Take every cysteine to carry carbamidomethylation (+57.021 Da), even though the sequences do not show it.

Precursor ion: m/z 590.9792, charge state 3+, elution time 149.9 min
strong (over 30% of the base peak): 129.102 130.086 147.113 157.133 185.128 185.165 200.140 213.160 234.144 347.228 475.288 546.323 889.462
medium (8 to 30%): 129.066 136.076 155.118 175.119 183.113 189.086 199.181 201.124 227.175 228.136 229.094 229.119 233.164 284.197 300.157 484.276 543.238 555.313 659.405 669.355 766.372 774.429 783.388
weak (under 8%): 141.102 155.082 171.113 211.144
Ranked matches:
1. ALVEAANNVDDLAGALSK	0.99
PTMs: none
Molecular formula: C75H127N21O28
Observed mass: 1769.916 Da
Residues whose order the peaks leave open: A1-L2, E4-A5, N8-V9, G14-A15
Peak annotations: 147.113 is y1, 234.144 is y2, 347.228 is y3, 475.288 is y5, 546.323 is y6, 659.405 is y7, 774.429 is y8, 889.462 is y9, 185.128 is b2, 284.197 is b3, 484.276 is b5, 555.313 is b6, 669.355 is b7, 129.102 is y1-H2O, 130.086 is y1-NH3, 201.124 is y4-NH3²⁺, 766.372 is b8-NH3, 157.133 is a2, 129.066 is int(AG), 185.165 is int(LV-CO), 213.160 is int(LV), 229.094 is int(NN), 229.119 is int(VE), 300.157 is int(VEA)

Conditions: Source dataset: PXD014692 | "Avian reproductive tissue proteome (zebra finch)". The sample was obtained from Taeniopygia guttata. Sample conditions: run type: fraction series; extract: RIPA buffer protein extract, SDS-PAGE in-gel tryptic digest. Digestion protease: trypsin. Fragment spectra were generated by HCD and measured on Q Exactive.